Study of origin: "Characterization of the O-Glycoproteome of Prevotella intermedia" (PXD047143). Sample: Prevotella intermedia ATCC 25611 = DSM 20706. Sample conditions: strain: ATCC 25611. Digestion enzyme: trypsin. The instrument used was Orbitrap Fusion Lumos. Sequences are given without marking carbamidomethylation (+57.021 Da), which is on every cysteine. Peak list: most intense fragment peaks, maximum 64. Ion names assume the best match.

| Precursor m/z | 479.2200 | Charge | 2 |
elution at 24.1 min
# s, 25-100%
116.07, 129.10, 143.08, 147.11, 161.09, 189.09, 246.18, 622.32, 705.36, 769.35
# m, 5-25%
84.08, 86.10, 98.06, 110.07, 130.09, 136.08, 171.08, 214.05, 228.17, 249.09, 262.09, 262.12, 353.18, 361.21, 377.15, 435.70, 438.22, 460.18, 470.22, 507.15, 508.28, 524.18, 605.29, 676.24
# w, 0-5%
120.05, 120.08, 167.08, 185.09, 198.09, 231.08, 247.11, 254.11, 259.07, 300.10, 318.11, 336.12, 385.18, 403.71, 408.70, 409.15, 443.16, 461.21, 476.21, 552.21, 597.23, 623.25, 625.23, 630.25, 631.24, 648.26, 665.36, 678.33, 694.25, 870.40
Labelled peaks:
  84.08 immonium K-NH3
  120.08 immonium F
  129.10 y1-H2O
  130.09 y1-NH3
  147.11 y1
  161.09 a2
  171.08 b2-H2O
  189.09 b2
  228.17 y2-H2O
  231.08 int(TM[+15.9949]-H2O)
  246.18 y2
  249.09 int(TM[+15.9949])
  262.09 int(M[+15.9949]N)
  262.12 int(NF)
  318.11 b3-H2O
  336.12 b3
  353.18 y6-CH4SO²⁺
  361.21 y3
  377.15 int(NFD)
  385.18 y6²⁺
  403.71 y7-CH4SO²⁺
  409.15 int(M[+15.9949]NF)
  435.70 y7²⁺
  470.22 prec-H2O²⁺
  476.21 int(NFDV)
  508.28 y4
  524.18 int(M[+15.9949]NFD)
  597.23 b5
  605.29 y5-NH3
  622.32 y5
  648.26 b6-CH4SO
  694.25 b6-H2O
  705.36 y6-CH4SO
  769.35 y6
  870.40 y7
Proposed sequence: STM[+15.9949]NFDVK
ID confidence: 99%
Modifications: oxidation on M3 | Calculated mass: 956.4273 Da | Share of listed intensity explained: 75% | Bond coverage: 7 of 7 | Neutral mass: 956.425 Da